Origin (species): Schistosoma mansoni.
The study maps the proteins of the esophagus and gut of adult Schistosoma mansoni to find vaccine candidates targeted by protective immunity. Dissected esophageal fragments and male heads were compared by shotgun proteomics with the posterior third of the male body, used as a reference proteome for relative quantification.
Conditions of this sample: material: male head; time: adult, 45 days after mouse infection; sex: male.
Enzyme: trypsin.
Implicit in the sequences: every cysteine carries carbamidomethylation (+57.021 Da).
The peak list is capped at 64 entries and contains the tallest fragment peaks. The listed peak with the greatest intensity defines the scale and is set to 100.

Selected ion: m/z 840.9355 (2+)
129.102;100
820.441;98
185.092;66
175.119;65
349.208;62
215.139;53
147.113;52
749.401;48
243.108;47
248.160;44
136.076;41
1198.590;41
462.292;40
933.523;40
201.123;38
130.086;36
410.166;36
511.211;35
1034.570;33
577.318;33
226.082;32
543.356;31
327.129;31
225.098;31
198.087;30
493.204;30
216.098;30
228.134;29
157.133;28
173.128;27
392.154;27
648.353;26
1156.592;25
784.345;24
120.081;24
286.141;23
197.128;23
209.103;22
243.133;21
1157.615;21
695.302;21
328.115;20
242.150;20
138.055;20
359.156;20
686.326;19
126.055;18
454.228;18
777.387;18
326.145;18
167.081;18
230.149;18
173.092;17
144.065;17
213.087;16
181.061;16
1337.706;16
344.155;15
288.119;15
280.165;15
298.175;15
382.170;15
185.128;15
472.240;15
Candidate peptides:
- QNTTTTTIATADITTK	99%
Elemental formula: C69H121N19O29 | Precursor mass error: -0.8 ppm | Intensity explained: 44% | Cleavages seen: 12 of 15 | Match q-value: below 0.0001 | Source protein: Tumor protein d52, putative (G4M0I5) | Position in protein: 168-183
Ions assigned: y1-H2O+ 129.102, y1-NH3+ 130.086, y1+ 147.113, b2-H2O+ 225.098, b2-NH3+ 226.082, y2-H2O+ 230.149, b2+ 243.108, y2+ 248.160, internal TAD 288.119, b3-H2O+ 326.145, b3-NH3+ 327.129, b3+ 344.155, y3+ 349.208, internal ATAD 359.156, y4+ 462.292, y5+ 577.318, y6+ 648.353, y7+ 749.401, y8+ 820.441, y9+ 933.523, y10+ 1034.570, y13+ 1337.706